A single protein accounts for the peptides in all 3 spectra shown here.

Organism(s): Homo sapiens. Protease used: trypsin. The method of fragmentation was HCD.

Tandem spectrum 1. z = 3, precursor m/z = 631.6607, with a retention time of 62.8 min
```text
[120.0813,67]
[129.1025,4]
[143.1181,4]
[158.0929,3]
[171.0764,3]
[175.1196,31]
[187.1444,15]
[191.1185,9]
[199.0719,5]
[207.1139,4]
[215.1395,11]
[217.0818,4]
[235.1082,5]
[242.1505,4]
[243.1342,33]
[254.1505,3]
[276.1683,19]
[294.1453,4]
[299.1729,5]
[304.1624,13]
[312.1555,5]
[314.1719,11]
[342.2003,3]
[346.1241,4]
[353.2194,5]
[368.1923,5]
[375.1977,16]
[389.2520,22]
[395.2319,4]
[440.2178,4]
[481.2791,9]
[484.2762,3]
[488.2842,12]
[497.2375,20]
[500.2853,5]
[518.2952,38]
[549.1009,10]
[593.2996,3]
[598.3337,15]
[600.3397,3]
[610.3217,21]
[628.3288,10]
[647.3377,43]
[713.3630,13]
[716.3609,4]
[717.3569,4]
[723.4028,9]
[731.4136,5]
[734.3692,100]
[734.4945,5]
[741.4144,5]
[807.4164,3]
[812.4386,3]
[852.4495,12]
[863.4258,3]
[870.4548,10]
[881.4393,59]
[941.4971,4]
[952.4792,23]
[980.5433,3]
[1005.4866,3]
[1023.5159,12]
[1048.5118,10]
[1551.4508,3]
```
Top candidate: Q[Deamidated]SIQGILEAAFSEELTR
Confidence: very high, 99%
Ions assigned: [(175.1196, "y1+"), (276.1683, "y2+"), (389.2520, "y3+"), (518.2952, "y4+"), (647.3377, "y5+"), (734.3692, "y6+"), (881.4393, "y7+"), (952.4792, "y8+"), (1023.5159, "y9+"), (217.0818, "b2+"), (628.3288, "b6+"), (741.4144, "b7+"), (870.4548, "b8+"), (941.4971, "b9+"), (158.0929, "y1-NH3+"), (500.2853, "y4-H2O+"), (716.3609, "y6-H2O+"), (863.4258, "y7-H2O+"), (199.0719, "b2-H2O+"), (312.1555, "b3-H2O+"), (440.2178, "b4-H2O+"), (497.2375, "b5-H2O+"), (610.3217, "b6-H2O+"), (723.4028, "b7-H2O+"), (852.4495, "b8-H2O+"), (600.3397, "a6+"), (187.1444, "int. LT-CO"), (207.1139, "int. FS-CO"), (215.1395, "int. LT"), (235.1082, "int. FS"), (242.1505, "int. IQ"), (243.1342, "int. LE"), (299.1729, "int. IQG"), (314.1719, "int. LEA"), (346.1241, "int. SEE"), (120.0813, "imm(F)")]

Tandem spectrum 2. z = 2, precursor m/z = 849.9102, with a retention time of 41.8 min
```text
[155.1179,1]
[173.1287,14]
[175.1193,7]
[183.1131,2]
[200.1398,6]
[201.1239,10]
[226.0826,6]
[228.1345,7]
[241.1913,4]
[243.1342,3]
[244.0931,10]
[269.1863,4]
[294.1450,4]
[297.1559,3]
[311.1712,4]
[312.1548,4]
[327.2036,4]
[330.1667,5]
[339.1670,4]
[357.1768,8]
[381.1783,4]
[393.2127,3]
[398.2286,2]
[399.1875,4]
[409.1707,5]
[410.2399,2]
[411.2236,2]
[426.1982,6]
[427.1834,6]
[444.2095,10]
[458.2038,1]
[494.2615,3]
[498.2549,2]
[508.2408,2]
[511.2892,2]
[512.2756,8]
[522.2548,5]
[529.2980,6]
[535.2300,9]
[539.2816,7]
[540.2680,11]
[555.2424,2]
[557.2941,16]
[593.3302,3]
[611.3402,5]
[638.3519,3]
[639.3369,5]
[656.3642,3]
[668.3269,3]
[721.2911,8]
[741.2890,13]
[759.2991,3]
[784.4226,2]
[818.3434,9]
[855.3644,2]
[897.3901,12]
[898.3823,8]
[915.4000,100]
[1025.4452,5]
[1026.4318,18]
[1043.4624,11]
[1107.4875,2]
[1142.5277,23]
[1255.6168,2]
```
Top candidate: SLENIVQPPGEMNDR
Confidence: very high, 99%
Ions assigned: [(175.1193, "y1+"), (535.2300, "y4+"), (721.2911, "y6+"), (818.3434, "y7+"), (915.4000, "y8+"), (458.2038, "y8++"), (1043.4624, "y9+"), (1142.5277, "y10+"), (1255.6168, "y11+"), (201.1239, "b2+"), (330.1667, "b3+"), (444.2095, "b4+"), (557.2941, "b5+"), (656.3642, "b6+"), (784.4226, "b7+"), (897.3901, "y8-H2O+"), (898.3823, "y8-NH3+"), (1025.4452, "y9-H2O+"), (1026.4318, "y9-NH3+"), (183.1131, "b2-H2O+"), (312.1548, "b3-H2O+"), (426.1982, "b4-H2O+"), (427.1834, "b4-NH3+"), (539.2816, "b5-H2O+"), (540.2680, "b5-NH3+"), (638.3519, "b6-H2O+"), (639.3369, "b6-NH3+"), (173.1287, "a2+"), (529.2980, "a5+"), (200.1398, "int. NI-CO"), (226.0826, "int. EN-H2O"), (228.1345, "int. NI"), (243.1342, "int. LE"), (244.0931, "int. EN"), (327.2036, "int. NIV"), (339.1670, "int. LEN-H2O"), (357.1768, "int. LEN"), (381.1783, "int. PPGE")]

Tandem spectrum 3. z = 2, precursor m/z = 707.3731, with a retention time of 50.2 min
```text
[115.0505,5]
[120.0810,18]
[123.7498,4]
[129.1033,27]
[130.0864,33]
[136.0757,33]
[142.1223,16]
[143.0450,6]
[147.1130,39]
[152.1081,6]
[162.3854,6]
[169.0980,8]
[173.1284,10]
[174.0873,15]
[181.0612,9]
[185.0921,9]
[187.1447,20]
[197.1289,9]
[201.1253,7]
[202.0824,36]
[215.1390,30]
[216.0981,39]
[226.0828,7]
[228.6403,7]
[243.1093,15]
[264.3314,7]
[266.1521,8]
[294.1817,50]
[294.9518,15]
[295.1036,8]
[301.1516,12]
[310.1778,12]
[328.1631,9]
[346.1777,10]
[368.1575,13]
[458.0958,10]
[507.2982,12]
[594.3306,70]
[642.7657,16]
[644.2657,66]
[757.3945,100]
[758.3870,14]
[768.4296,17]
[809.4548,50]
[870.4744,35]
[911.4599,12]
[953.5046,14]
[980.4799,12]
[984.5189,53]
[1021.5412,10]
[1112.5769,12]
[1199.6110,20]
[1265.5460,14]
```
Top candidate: LTSQNLYSNVFK
Confidence: very high, 99%
Ions assigned: [(147.1130, "y1+"), (294.1817, "y2+"), (507.2982, "y4+"), (594.3306, "y5+"), (757.3945, "y6+"), (870.4744, "y7+"), (984.5189, "y8+"), (1112.5769, "y9+"), (1199.6110, "y10+"), (215.1390, "b2+"), (129.1033, "y1-H2O+"), (130.0864, "y1-NH3+"), (197.1289, "b2-H2O+"), (187.1447, "a2+"), (174.0873, "int. SN-CO"), (202.0824, "int. SN"), (216.0981, "int. SQ"), (243.1093, "int. QN"), (301.1516, "int. SNV"), (120.0810, "imm(F)"), (136.0757, "imm(Y)")]

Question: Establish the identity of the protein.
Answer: C3a anaphylatoxin chemotactic receptor (C3AR1, Q16581).

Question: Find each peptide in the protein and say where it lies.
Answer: SLENIVQPPGEMNDR (196-210), LTSQNLYSNVFK (249-260), QSIQGILEAAFSEELTR (448-464).

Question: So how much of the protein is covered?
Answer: The covered part amounts to 44 of 482 residues (9%).